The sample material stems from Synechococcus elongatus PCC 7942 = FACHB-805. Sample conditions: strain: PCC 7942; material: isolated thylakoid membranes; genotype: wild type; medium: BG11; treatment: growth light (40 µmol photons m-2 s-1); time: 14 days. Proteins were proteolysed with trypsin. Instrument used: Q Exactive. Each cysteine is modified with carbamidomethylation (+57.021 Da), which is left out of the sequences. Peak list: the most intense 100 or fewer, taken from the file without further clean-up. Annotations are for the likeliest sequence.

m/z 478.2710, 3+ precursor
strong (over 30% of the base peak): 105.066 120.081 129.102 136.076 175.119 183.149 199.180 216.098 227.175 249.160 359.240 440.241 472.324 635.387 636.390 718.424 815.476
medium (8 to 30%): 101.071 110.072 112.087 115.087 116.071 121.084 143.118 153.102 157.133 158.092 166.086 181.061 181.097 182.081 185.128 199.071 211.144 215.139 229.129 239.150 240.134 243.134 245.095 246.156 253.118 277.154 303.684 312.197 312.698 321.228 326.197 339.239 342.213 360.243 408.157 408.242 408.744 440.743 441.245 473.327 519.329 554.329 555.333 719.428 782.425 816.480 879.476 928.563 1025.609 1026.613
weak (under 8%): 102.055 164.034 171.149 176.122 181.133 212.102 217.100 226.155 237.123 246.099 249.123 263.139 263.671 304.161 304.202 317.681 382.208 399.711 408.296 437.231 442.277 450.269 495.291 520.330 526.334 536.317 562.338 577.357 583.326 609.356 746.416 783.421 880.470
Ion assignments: 175.119 is y1; 246.156 is y2; 359.240 is y3; 472.324 is y4; 635.387 is y5; 782.425 is y6; 879.476 is y7; 440.241 is y7^2; 609.356 is y10^2; 216.098 is b2; 554.329 is b5; 326.197 is b6^2; 399.711 is b7^2; 158.092 is y1-NH3; 229.129 is y2-NH3; 342.213 is y3-NH3; 718.424 is y6-CH4SO; 815.476 is y7-CH4SO; 408.242 is y7-CH4SO^2; 928.563 is y8-CH4SO; 1025.609 is y9-CH4SO; 577.357 is y10-CH4SO^2; 199.071 is b2-NH3; 536.317 is b5-H2O; 317.681 is b6-NH3^2; 526.334 is a5; 339.239 is int(KPL); 408.157 is int(PM[Oxidation]Y); 101.071 is Imm-Q; 112.087 is Imm-R-NH3; 136.076 is Imm-Y; 176.122 is y1 M+1; 217.100 is b2 M+1; 360.243 is y3 M+1; 408.744 is y7-CH4SO^2 M+1; 440.743 is y7^2 M+1; 473.327 is y4 M+1; 555.333 is b5 M+1; 636.390 is y5 M+1; 719.428 is y6-CH4SO M+1; 816.480 is y7-CH4SO M+1; 1026.613 is y9-CH4SO M+1
Top candidate: SQKPLPM[Oxidation]YILAR, probability 99%
Error: +0.3 ppm
Explained intensity: 51%
Cleavages seen: 8 of 11
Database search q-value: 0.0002
From protein: Nitrate/nitrite binding protein NrtA (nrtA, P38043)
Location: 133-144
Protein's organism: Synechococcus elongatus
Observed mass: 1431.791 Da
Order not fixed by the main ion series: S1-Q2, K3-L5